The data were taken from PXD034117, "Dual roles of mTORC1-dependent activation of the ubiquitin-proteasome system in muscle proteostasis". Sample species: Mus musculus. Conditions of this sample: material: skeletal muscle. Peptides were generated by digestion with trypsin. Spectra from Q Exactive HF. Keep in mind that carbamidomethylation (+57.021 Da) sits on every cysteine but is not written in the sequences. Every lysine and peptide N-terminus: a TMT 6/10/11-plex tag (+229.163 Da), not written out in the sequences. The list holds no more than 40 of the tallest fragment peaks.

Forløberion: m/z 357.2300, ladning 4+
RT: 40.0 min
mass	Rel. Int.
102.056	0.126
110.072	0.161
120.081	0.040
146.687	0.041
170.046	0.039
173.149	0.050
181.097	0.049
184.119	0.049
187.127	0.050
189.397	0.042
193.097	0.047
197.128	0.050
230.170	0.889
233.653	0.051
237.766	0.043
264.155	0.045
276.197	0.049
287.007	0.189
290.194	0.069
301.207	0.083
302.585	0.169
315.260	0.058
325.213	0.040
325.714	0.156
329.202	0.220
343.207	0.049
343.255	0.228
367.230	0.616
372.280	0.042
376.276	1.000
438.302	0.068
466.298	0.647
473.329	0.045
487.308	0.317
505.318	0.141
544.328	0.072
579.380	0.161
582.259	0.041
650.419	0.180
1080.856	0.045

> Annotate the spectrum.
376.276 (y1 +K); 505.318 (y2 +E); 367.230 (b1 +H); 184.119 (b1^2+); 466.298 (b2 +V); 233.653 (b2^2+); 579.380 (b3 +L); 290.194 (b3^2+); 650.419 (b4 +A); 325.714 (b4^2+); 487.308 (y2-H2O); 544.328 (y3-H2O); 438.302 (a2); 102.056 (E immonium); 110.072 (H immonium); 230.170 (tag ion)

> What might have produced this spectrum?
{"HVLATLGEK": "probable, 90%"}

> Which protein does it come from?
Myosin light chain 4 (Myl4, P09541), residues 153 to 161 (not unique: other genes encoding it, 1).

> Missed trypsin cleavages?
There are none.

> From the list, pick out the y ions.
y1 and y2.

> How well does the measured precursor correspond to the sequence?
Expected m/z 357.2262; deviation +10.6 ppm.